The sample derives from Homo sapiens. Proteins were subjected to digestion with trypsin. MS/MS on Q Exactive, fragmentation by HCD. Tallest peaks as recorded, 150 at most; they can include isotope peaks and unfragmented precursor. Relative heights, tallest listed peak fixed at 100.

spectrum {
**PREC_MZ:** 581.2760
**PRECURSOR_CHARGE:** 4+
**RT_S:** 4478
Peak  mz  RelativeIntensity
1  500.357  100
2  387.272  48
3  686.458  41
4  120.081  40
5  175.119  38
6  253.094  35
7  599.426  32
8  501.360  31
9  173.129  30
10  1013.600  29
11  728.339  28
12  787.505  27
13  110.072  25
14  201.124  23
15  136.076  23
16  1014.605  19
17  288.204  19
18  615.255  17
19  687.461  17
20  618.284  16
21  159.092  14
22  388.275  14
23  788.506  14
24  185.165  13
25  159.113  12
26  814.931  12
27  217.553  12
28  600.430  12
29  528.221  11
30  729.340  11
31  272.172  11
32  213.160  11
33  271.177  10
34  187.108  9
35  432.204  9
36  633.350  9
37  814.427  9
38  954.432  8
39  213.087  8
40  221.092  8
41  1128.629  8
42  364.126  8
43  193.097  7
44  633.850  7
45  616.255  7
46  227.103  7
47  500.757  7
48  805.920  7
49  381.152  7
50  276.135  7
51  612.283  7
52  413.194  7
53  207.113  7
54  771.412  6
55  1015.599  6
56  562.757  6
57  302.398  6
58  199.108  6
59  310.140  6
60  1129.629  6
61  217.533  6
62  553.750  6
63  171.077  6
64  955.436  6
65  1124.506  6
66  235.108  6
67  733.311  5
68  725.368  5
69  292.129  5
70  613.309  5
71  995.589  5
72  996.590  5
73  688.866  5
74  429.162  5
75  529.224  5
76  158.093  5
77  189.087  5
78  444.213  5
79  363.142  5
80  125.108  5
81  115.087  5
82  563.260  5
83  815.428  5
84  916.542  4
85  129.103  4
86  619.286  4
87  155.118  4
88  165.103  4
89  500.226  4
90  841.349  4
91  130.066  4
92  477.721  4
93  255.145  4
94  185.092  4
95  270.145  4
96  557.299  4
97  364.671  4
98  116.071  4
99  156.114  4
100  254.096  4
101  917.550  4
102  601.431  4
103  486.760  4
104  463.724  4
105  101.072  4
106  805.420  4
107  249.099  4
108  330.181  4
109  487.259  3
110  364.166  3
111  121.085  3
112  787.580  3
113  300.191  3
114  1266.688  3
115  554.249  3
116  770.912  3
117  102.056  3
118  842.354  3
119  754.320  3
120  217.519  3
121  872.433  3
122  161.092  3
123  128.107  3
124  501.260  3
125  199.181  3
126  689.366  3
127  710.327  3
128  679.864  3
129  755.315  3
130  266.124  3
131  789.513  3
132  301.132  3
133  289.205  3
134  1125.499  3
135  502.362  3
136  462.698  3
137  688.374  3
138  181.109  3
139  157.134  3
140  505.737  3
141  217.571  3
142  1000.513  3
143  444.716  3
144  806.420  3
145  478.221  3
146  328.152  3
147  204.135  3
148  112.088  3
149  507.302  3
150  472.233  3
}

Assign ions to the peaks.
y1 +R (175.119); y2 +P (272.172); y3 +C(+57.02) (432.204); y4 +W (618.284); y5 +D (733.311); b6^2 (444.213); b7 +L (1000.513); b7^2 (500.757); b8^2 +L (557.299); y1-NH3 (158.093); y2-NH3 (255.145); y4-NH3^2 (301.132); H immonium (110.072); R-NH3 immonium (112.088); F immonium (120.081); Y immonium (136.076); W immonium (159.092); F immonium+i (121.085); b6^2+i (444.716); b7^2+i (501.260); y4+i (619.286)

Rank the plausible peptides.
FK(+114.04)SIHC(+57.02)LLYPDTDWC(+57.02)PR, near certain, 99%

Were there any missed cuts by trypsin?
The peptide contains none.

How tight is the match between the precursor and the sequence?
Computed m/z 581.2753, giving +1.2 ppm error.

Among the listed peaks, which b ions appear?
b6, b7 and b8.

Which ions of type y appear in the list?
y1, y2, y3, y4 and y5.